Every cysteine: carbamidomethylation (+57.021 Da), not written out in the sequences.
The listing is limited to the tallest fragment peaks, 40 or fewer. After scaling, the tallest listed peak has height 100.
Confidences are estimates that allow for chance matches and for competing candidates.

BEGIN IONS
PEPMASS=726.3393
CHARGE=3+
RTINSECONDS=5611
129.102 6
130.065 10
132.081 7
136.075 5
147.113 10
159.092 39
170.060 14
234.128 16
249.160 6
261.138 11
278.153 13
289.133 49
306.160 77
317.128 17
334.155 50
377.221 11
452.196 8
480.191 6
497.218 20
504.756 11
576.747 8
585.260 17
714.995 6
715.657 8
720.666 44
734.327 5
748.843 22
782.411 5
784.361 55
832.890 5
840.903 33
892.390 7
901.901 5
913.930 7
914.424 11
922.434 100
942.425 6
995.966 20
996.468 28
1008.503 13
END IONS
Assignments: no assignments
Peptide call: no reliable match
Precursor neutral mass: 2175.996 Da

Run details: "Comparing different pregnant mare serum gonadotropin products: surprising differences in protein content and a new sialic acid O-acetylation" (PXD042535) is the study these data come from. Sample: Equus caballus. The proteins underwent trypsin digestion. What were the spectra measured on? Q Exactive.